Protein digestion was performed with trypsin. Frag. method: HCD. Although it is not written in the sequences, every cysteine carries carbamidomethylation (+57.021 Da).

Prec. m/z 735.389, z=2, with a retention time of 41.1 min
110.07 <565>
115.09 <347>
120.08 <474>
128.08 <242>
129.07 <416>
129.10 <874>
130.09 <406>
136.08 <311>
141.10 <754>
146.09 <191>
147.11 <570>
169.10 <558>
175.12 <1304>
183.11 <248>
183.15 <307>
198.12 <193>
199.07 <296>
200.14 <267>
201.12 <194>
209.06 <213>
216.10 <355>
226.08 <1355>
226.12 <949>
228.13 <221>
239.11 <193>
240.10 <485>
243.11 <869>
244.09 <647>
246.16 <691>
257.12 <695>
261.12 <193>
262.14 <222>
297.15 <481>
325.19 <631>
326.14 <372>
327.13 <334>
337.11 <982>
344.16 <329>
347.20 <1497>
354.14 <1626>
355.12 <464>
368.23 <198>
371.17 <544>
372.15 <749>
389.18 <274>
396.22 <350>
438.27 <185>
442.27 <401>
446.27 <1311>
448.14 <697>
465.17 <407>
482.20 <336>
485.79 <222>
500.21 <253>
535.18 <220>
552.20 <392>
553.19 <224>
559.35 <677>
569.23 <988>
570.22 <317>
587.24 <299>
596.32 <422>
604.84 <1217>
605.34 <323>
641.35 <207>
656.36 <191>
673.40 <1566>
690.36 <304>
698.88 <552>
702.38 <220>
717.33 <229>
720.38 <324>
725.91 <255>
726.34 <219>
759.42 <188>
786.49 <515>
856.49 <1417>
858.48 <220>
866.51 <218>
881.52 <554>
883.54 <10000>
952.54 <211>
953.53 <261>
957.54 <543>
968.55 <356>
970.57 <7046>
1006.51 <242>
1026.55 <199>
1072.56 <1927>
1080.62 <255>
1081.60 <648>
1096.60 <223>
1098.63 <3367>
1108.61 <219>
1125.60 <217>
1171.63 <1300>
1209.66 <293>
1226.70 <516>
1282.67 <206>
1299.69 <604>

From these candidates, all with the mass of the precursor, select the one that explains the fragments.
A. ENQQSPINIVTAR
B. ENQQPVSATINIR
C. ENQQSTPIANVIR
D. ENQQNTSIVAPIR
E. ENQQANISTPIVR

ENQQSPINIVTAR, choice A. How many b and y ions match? 17 for A, 8 for B, 11 for C, 8 for D and 8 for E.

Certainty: 99%
Peak labels: 883.54: y8 | 970.57: y9 | 1098.63: y10 | 354.14: b3-H2O | 673.40: y6 | 347.20: y3 | 226.08: b2-H2O | 446.27: y4 | 175.12: y1 | 604.84: y11-H2O^2+ | 569.23: b5-H2O | 243.11: NQ internal | 372.15: b3 | 257.12: QQ internal | 246.16: y2 | 559.35: y5 | 1081.60: y10-NH3 | 244.09: b2 | 325.19: PIN internal | 371.17: NQQ internal | 1226.70: y11 | 786.49: y7 | 355.12: b3-NH3 | 442.27: y8^2+ | 216.10: a2 | 482.20: b4-H2O | 344.16: a3 | 605.34: y11-NH3^2+ | 570.22: b5-NH3 | 587.24: b5 | 1209.66: y11-NH3 | 200.14: IN-CO internal | 953.53: y9-NH3 | 1080.62: y10-H2O | 500.21: b4 | 183.11: VT-H2O internal | 1006.51: b9-H2O | 485.79: y9^2+ | 228.13: IN internal | 866.51: y8-NH3 | 201.12: VT internal | 656.36: y6-NH3 | 438.27: PINI internal